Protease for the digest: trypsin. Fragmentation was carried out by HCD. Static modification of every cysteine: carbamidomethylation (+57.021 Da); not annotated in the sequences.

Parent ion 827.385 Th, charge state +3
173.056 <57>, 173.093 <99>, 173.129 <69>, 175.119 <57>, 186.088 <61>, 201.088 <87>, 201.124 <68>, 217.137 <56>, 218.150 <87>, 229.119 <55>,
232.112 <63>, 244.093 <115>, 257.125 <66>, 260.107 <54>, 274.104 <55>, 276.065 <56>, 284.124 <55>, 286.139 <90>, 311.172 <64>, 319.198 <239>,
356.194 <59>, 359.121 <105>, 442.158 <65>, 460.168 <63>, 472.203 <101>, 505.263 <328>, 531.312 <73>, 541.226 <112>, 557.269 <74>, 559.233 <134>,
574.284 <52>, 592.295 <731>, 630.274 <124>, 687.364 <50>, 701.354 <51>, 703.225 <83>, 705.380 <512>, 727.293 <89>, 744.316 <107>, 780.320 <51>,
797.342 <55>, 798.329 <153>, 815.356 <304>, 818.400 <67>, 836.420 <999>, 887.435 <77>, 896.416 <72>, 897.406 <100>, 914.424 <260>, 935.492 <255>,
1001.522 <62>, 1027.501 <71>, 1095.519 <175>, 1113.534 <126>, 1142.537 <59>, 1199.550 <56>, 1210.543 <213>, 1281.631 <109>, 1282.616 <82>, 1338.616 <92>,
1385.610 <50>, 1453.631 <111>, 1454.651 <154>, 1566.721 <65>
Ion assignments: internal-DG 173.056, a2 173.093, internal-AN 186.088, b2 201.088, y2-NH3 201.124, y2 218.150, internal-LD 229.119, internal-CV-CO 232.112, internal-DGA 244.093, internal-ANA 257.125, internal-CV 260.107, internal-EGS 274.104, internal-DC 276.065, internal-DVA 286.139, y3 319.198, internal-VANA 356.194, internal-DGAD 359.121, b5-H2O 442.158, b5 460.168, y5 505.263, b6-H2O 541.226, b6 559.233, y6-H2O 574.284, y6 592.295, b7 630.274, y7-H2O 687.364, y7 705.380, b8-NH3 727.293, b8 744.316, b9-H2O 797.342, b9-NH3 798.329, b9 815.356, y8 836.420, b10-H2O 896.416, b10 914.424, y9 935.492, b11 1027.501, y10 1095.519, b12 1142.537, b13 1199.550, y11 1210.543, y13 1338.616, b15 1385.610, y14 1453.631, y15 1566.721
Peptide: AEGSDVANAVLDGADCVMLSGETAK 99%
Mods: only the fixed ones
Calculated mass: 2479.1207 Da
Backbone bonds with an ion: 19 of 24
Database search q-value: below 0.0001
Order taken from the database: A1-E2, G3-D5, G21-E22, A24-K25